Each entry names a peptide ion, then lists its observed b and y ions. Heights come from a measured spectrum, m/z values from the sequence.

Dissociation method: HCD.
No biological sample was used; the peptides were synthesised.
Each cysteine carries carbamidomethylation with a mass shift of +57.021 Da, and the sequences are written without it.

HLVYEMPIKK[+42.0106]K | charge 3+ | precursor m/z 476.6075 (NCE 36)
147.113 14 y1
251.150 100 b2
317.218 88 y2
328.229 51 y5 2+
350.219 52 b3
445.313 59 y3
513.282 45 b4
558.397 28 y4
642.325 62 b5
655.450 84 y5
773.365 12 b6
786.491 6 y6
915.533 4 y7
1078.597 5 y8

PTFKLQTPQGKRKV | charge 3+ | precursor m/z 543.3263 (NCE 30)
199.108 25 b2
406.759 54 y7 2+
408.734 8 b7 2+
457.283 8 y8 2+
474.271 8 b4
521.312 12 y9 2+
577.854 38 y10 2+
587.399 25 y5
641.901 38 y11 2+
715.436 100 y12 2+
765.959 75 y13 2+
812.510 46 y7
816.461 8 b7
913.558 8 y8

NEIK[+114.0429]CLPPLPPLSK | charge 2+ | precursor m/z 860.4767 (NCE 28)
147.113 2 y1
234.145 4 y2
244.093 10 b2
357.177 8 b3
444.282 5 y4
541.334 66 y5
599.315 9 b4
682.392 12 y11 2+
738.934 18 y12 2+
751.471 4 y7
759.345 8 b5
787.424 2 b13 2+
803.455 10 y13 2+
848.524 100 y8
872.429 39 b6
961.608 14 y9
969.482 5 b7
1121.639 27 y10
1179.619 36 b9
1363.777 11 y11

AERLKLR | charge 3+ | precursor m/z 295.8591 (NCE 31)
175.119 80 y1
288.203 72 y2
343.245 53 y5 2+
357.188 28 b3
407.767 100 y6 2+
416.298 36 y3
529.382 28 y4

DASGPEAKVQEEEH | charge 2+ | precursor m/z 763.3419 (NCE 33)
156.077 100 y1
187.071 18 b2
274.103 5 b3
285.119 22 y2
331.125 4 b4
414.162 9 y3
428.178 1 b5
485.235 5 y8 2+
543.205 10 y4
549.757 1 y9 2+
557.220 4 b6
598.283 32 y10 2+
626.794 32 y11 2+
628.257 8 b7
670.310 34 y12 2+
671.263 11 y5
705.828 14 y13 2+
756.352 2 b8
770.332 20 y6
855.421 10 b9
898.427 17 y7
969.464 15 y8
983.479 4 b10
1098.506 5 y9
1112.522 3 b11
1195.559 8 y10
1241.564 4 b12
1252.580 4 y11
1339.612 2 y12
1370.607 6 b13

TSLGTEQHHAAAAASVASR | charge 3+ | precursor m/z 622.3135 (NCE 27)
175.119 2 y1
189.087 22 b2
302.171 2 b3
333.188 4 y3
359.193 2 b4
432.257 3 y4
460.240 1 b5
496.233 5 b9 2+
506.270 3 y11 2+
519.289 11 y5
531.752 8 b10 2+
567.270 12 b11 2+
574.800 8 y12 2+
590.326 11 y6
602.789 11 b12 2+
638.307 10 b13 2+
638.829 8 y13 2+
661.363 13 y7
673.826 6 b14 2+
703.350 12 y14 2+
717.341 2 b7
732.400 14 y8
753.874 18 y15 2+
782.385 100 y16 2+
803.437 10 y9
838.927 60 y17 2+
854.400 1 b8
874.474 9 y10
882.443 7 y18 2+
991.459 1 b9
1011.533 5 y11

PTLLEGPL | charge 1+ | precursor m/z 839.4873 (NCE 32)
199.108 34 b2
229.155 37 y2
286.176 24 y3
312.192 100 b3
415.219 10 y4
425.276 37 b4
528.303 12 y5
554.318 38 b5
611.340 20 b6
708.393 5 b7

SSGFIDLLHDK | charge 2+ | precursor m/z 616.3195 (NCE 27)
147.113 6 y1
175.071 25 b2
232.093 22 b3
262.140 19 y2
379.161 36 b4
399.199 34 y3
427.243 9 y7 2+
492.245 10 b5
500.777 19 y8 2+
512.283 21 y4
529.287 79 y9 2+
572.803 36 y10 2+
625.367 26 y5
720.356 5 b7
740.394 98 y6
833.440 3 b8
853.478 100 y7
970.499 7 b9
1000.546 19 y8
1057.568 47 y9
1085.526 4 b10
1144.600 2 y10

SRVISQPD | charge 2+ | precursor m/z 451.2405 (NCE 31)
134.045 3 y1
231.098 100 y2
244.140 5 b2
343.209 5 b3
456.293 15 b4
543.325 14 b5
671.383 65 b6

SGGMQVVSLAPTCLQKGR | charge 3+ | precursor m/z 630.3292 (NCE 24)
145.061 3 b2
175.119 2 y1
202.082 11 b3
232.140 1 y2
333.123 8 b4
461.181 12 b5
480.258 14 y8 2+
488.294 1 y4
515.777 19 y9 2+
560.250 15 b6
572.319 12 y10 2+
615.835 52 y11 2+
659.318 6 b7
665.369 100 y12 2+
714.903 53 y13 2+
746.350 1 b8
761.409 2 y6
778.932 45 y14 2+
844.453 4 y15 2+
859.434 2 b9
872.964 6 y16 2+
901.474 2 y17 2+
959.509 13 y8
1030.546 4 y9
1230.662 1 y11

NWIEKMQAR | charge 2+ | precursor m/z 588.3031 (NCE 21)
175.119 12 y1
246.156 6 y2
301.130 62 b2
374.215 8 y3
414.214 39 b3
438.242 24 y7 2+
505.255 32 y4
531.282 40 y8 2+
543.256 26 b4
633.350 24 y5
762.393 87 y6
875.477 100 y7

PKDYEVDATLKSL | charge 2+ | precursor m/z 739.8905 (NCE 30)
132.102 11 y1
219.134 31 y2
226.155 100 b2
341.182 53 b3
347.229 75 y3
460.313 19 y4
504.245 14 b4
561.361 11 y5
630.827 36 b11 2+
632.398 22 y6
633.288 28 b5
674.343 58 b12 2+
691.364 36 y12 2+
732.356 39 b6
747.425 25 y7
846.493 19 y8
918.420 28 b8
975.536 14 y9
1019.468 56 b9
1132.552 86 b10
1138.599 25 y10
1253.626 56 y11
1260.647 8 b11
1381.721 6 y12